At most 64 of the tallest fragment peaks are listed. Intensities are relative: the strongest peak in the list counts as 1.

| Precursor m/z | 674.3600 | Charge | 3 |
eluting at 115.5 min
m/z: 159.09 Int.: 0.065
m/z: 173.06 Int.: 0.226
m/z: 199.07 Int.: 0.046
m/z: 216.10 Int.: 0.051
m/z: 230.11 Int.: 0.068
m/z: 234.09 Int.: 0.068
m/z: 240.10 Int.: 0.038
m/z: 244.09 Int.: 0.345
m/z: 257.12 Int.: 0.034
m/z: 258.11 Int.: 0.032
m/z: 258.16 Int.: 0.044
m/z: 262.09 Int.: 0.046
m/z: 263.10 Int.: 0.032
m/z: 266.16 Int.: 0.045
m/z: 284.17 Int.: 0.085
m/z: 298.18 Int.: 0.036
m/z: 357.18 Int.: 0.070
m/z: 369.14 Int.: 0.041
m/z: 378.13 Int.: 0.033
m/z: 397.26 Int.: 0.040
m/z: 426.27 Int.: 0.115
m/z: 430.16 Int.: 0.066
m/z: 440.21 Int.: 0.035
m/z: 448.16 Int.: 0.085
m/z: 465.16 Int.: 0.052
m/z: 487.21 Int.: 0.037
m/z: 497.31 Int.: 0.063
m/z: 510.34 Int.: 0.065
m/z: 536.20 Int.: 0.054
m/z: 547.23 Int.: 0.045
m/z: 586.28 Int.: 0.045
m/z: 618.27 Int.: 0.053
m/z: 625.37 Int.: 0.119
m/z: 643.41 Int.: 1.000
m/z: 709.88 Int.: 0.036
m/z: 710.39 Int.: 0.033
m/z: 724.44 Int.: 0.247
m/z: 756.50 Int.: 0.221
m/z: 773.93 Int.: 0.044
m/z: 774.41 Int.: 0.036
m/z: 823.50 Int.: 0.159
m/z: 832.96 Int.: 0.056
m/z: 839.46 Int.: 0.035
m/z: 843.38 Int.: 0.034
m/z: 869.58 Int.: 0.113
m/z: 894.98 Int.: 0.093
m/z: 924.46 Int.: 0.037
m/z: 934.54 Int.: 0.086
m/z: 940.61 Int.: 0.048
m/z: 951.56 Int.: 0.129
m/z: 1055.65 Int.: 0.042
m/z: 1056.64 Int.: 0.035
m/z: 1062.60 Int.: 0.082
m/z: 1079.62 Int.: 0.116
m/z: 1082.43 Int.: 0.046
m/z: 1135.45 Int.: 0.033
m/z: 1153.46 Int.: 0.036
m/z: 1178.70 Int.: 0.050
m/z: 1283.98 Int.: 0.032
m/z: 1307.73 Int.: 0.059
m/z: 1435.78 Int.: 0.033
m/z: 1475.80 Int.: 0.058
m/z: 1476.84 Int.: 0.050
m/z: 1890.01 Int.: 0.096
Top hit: DGALTQQEVQQVVDLLHK
Reliability: 0.99
Elemental formula: C87H145N25O30 | Theoretical neutral mass: 2020.0589 Da | Precursor error: -0.4 ppm | Intensity explained: 43% | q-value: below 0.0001 | Order taken from the database: D1-G2, T5-Q6, H17-K18
Marked peaks: 173.06 is b2; 216.10 is a3; 230.11 is internal TQ; 240.10 is internal QE-H2O; 244.09 is b3; 257.12 is internal QQ; 258.11 is internal QE; 266.16 is y2-H2O; 284.17 is y2; 357.18 is b4; 397.26 is y3; 440.21 is b5-H2O; 487.21 is internal TQQE; 510.34 is y4; 586.28 is b6; 625.37 is y5; 709.88 is y12-NH3^2; 724.44 is y6; 823.50 is y7; 843.38 is b8; 934.54 is y8-NH3; 951.56 is y8; 1062.60 is y9-NH3; 1079.62 is y9; 1178.70 is y10; 1307.73 is y11; 1435.78 is y12
Probably co-isolated: C[Carbamidomethyl]TWVASDFDALIPSLKAK [z=3] - 262.09 is b2; 448.16 is b3; 618.27 is b5; 643.41 is y6; 756.50 is y7; 869.58 is y8; 940.61 is y9; 1055.65 is y10; 1082.43 is b9; 1153.46 is b10

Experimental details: The sample was taken from Salmonella enterica subsp. enterica serovar Typhimurium str. 14028S. Conditions of this sample: strain: 14028s (NCTC 12023); genotype: wild type; material: whole cell lysate; treatment: growth temperature 20 °C; medium: LB medium. Protease: trypsin. Analysis was carried out on Q Exactive.